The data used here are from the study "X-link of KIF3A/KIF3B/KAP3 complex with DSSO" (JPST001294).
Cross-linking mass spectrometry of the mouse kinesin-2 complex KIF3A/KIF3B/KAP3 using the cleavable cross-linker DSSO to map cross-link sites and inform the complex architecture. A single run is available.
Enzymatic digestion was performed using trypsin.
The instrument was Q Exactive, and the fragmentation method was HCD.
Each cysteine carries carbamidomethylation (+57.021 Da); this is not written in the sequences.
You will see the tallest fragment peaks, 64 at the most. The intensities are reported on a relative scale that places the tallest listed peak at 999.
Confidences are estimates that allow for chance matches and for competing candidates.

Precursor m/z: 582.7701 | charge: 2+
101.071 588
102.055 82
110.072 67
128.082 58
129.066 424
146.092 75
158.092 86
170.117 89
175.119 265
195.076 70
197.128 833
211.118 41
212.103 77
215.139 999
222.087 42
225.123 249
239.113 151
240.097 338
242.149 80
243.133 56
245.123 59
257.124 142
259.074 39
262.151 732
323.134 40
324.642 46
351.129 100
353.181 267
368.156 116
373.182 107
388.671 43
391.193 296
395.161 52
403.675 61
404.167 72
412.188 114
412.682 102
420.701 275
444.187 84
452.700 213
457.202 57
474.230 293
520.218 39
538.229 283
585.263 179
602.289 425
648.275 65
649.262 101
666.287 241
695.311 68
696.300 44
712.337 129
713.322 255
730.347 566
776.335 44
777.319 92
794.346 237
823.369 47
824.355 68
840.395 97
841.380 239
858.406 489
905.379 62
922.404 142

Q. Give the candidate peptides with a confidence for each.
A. EIQQQM[Oxidation]ESR [near certain]

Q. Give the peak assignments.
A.
101.07 Q immonium
102.06 a1
158.09 y1-NH3
175.12 y1
215.14 a2
225.12 b2-H2O
242.15 IQ internal
243.13 b2
245.12 y2-NH3
257.12 QQ internal
262.15 y2
324.64 y5-H2O++
353.18 b3-H2O
373.18 y3-H2O
388.67 y6-H2O++
391.19 y3
452.70 y7-H2O++
474.23 y4-CH4SO
520.22 y4-H2O
538.23 y4
602.29 y5-CH4SO
648.28 y5-H2O
649.26 y5-NH3
666.29 y5
730.35 y6-CH4SO
776.34 y6-H2O
777.32 y6-NH3
794.35 y6
858.41 y7-CH4SO
905.38 y7-NH3
922.40 y7

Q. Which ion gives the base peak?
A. The peak at m/z 215.139 is a2: the first 2 residues (EI), charge 1+, minus CO.

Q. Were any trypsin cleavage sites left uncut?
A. No, none.

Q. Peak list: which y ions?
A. y1, y2, y3, y4, y5, y6 and y7.

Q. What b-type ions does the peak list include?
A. b2.